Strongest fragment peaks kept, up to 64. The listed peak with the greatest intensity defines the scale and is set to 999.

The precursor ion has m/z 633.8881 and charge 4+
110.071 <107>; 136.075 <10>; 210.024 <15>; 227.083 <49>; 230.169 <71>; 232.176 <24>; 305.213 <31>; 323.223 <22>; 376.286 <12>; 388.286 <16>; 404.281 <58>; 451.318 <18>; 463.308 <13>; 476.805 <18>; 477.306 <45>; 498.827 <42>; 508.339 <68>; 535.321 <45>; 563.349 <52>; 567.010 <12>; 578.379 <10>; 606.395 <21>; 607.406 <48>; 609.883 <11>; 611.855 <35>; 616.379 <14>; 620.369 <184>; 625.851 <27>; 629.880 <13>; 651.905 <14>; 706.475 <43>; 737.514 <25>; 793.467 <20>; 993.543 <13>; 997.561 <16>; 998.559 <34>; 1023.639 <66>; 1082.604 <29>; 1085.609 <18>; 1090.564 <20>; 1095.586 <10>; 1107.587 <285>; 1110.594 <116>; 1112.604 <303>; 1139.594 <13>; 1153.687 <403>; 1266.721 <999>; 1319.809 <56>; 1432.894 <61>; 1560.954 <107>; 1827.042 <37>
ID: (tmtpro)-VPLK(tmtpro)N(deam)GTLQHEVVGK(tmtpro) [probable]
PTMs: a TMTpro tag on the N-terminus, a TMTpro tag on K4, deamidation on N5 and a TMTpro tag on K15
Calculated monoisotopic mass: 2531.5257 Da
Intensity explained: 17%
Cleavages seen: 9 of 14
Observed mass: 2531.523 Da
Stretches of unproven order: P2-G6, H10-E11
Peaks accounted for: 451.318 y1 | 508.339 y2 | 607.406 y3 | 706.475 y4 | 404.281 b1 | 609.883 b6(2+) | 1319.809 b7 | 1432.894 b8 | 1560.954 b9 | 1827.042 b11 | 376.286 a1 | 110.071 imm. H | 305.213 intact tag

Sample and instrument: Enzymatic digestion was performed using trypsin. The instrument used was Orbitrap Exploris 480. Fragment m/z values are singly charged equivalents where a charge could be assigned, and as recorded otherwise.